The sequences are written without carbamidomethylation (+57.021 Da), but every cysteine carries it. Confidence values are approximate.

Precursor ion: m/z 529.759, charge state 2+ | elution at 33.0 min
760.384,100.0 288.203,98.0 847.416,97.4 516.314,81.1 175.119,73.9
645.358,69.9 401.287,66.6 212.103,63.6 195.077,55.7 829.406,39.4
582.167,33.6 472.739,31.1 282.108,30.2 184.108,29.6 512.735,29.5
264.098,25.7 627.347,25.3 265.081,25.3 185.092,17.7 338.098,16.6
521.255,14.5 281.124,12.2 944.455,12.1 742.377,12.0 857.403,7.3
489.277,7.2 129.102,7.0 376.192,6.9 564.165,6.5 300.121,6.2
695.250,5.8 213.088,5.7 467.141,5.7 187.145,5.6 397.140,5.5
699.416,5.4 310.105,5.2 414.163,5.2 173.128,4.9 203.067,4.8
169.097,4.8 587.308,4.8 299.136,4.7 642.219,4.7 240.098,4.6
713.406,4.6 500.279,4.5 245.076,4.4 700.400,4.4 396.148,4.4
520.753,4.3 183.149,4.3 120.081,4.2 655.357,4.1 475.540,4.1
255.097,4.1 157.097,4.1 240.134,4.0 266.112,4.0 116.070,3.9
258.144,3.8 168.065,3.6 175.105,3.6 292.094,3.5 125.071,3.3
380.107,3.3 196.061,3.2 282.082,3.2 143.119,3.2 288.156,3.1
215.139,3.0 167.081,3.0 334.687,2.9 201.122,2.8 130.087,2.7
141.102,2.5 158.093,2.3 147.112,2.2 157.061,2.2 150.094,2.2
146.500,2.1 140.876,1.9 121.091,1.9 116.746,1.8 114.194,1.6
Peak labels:
175.119 y1 +R
288.203 y2 +L
401.287 y3 +L
516.314 y4 +D
645.358 y5 +E
760.384 y6 +D
847.416 y7 +S
472.739 y8++ +P
212.103 b2 +NP
299.136 b3 +S
414.163 b4 +D
158.093 y1-NH3
627.347 y5-H2O
742.377 y6-H2O
829.406 y7-H2O
195.077 b2-NH3
281.124 b3-H2O
282.108 b3-NH3
396.148 b4-H2O
184.108 a2
520.753 precursor-H2O++
157.097 internal-PS-CO
167.081 internal-PS-H2O
185.092 internal-PS
203.067 internal-SD
245.076 internal-DE
300.121 internal-PSD
Candidates: {"NPSDEDLLR": 0.99}
Share of listed intensity explained: 72% | Protein's organism: Homo sapiens | Order not fixed by the main ion series: none

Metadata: In terms of species, the sample is from Homo sapiens. Enzymatic digestion was performed using trypsin. Frag. method: HCD.